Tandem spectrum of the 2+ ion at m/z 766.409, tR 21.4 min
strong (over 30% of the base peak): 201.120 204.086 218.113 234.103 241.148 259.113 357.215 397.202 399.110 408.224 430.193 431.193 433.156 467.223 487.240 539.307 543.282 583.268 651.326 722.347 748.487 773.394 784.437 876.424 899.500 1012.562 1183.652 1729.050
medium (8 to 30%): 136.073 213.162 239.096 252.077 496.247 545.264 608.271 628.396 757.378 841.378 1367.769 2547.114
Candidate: IVGSLSVQDLQASQS (99%)
Chemical formula: C64H110N18O25
Calculated monoisotopic mass: 1530.7890 Da
Cleavages seen: 7 of 14
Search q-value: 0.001
Source protein: Metal cation symporter ZIP14 (SLC39A14, Q15043)
Protein positions: 306-320
Precursor neutral mass: 1530.803 Da
Order taken from the database: I1-V2, G3-S4, L5-V7, Q11-S13, Q14-S15
Peak identities:
mz,ion
234.103,y2 +QS
876.424,y8
213.162,b2 +IV
357.215,b4 +GS
784.437,b8
899.500,b9 +D
1012.562,b10 +L
539.307,b6-H2O
757.378,precursor-H2O++
430.193,internal-SVQD

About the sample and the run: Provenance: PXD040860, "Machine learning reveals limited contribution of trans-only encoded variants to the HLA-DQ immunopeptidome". The biological source of the sample is Homo sapiens. Sample conditions: run type: fraction series; strain: IHW09060; material: HLA-homozygous B lymphoblastoid cells; medium: RPMI with 15% fetal bovine serum and sodium pyruvate; extract: HLA-DQ-bound peptides (SPVL3 antibody affinity eluate); fraction: RP-HPLC fraction 20. No enzymatic digestion preceded the measurement of these peptides. These spectra were measured on TripleTOF 5600.